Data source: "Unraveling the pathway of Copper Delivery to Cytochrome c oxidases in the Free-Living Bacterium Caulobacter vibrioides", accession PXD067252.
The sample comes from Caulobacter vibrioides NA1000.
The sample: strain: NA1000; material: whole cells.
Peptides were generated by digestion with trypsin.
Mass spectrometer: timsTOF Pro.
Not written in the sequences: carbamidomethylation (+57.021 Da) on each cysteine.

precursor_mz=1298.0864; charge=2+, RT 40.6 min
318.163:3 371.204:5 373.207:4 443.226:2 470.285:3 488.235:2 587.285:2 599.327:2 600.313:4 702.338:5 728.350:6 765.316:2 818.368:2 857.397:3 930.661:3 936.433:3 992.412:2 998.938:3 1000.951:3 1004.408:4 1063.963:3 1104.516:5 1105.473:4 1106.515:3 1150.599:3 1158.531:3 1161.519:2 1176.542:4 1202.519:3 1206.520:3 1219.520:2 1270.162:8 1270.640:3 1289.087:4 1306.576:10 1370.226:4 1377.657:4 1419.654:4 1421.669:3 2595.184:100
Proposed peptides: {"LAWVEEEM[+15.9949]TAISDPAAYDVDPEK": "90%"}
Modified residues: oxidation on M8
Molecular formula: C114H171N25O42S
Precursor mass error: -5.8 ppm
Explained intensity: 73%
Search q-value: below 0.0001
From protein: Ribonuclease D (rnd, A0A0H3CAA2)
Residues: 174-196
Taxon: Caulobacter vibrioides
Observed mass: 2594.158 Da
Residues the ladder does not order: L1-W3, M8-T9, S12-D13, P14-A15, A16-Y17, D18-V19, P21-K23
Fragment ions: 371.204 b(3); 373.207 y(3); 470.285 b(4); 488.235 y(4); 599.327 b(5); 702.338 y(6); 728.350 b(6); 857.397 b(7); 936.433 y(8); 998.938 y(18)++; 1104.516 y(10); 1105.473 b(9); 1158.531 b(10)-H2O; 1176.542 b(10); 1202.519 y(11)-NH3; 1289.087 parent-H2O++; 1306.576 y(12); 1419.654 y(13); 2595.184 parent